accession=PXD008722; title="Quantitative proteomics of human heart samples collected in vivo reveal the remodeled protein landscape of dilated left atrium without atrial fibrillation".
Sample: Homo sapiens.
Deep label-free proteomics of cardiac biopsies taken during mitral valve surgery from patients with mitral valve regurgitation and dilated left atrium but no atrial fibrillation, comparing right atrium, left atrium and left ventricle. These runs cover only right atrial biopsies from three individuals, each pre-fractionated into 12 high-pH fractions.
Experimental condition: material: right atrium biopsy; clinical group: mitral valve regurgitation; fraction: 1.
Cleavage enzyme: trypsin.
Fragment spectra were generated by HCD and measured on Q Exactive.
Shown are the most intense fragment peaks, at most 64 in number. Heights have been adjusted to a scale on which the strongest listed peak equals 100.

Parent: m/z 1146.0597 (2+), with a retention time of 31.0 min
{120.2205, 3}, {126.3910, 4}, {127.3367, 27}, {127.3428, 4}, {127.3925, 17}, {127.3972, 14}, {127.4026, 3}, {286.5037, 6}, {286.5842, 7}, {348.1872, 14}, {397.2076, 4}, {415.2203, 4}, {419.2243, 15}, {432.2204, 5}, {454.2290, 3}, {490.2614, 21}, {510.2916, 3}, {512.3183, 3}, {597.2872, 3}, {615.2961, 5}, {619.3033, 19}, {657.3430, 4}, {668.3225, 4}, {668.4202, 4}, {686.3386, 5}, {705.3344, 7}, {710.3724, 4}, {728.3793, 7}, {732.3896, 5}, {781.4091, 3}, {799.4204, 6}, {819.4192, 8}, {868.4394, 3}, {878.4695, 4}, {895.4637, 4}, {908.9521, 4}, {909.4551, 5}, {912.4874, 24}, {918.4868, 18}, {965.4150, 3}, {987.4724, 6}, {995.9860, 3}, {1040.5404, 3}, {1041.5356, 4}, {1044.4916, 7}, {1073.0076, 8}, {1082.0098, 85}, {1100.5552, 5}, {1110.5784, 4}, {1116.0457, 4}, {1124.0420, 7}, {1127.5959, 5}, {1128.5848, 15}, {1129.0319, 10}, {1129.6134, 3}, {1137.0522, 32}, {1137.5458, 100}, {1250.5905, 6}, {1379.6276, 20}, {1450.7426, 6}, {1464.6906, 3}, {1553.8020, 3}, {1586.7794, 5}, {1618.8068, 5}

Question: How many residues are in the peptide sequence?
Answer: Length: 19 residues.

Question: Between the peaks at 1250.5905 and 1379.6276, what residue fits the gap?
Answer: Here the gap is 129.0371, a match for glutamate (E) with its residue mass of 129.0426.

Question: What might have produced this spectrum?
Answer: IIREREDEIATMEC[+57.0215]INNGK [0.99]

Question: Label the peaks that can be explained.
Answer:
415.2203  EIAT internal
432.2204  y4
512.3183  b4
668.4202  b5
705.3344  y6
895.4637  b7-NH3
912.4874  b7
965.4150  y8
987.4724  b16 2+
1041.5356  b8
1044.4916  b17 2+
1073.0076  b18 2+
1137.0522  parent-H2O 2+
1137.5458  parent-NH3 2+
1250.5905  y11
1379.6276  y12
1586.7794  b13

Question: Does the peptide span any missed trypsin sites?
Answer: 2, namely after R3 and R5.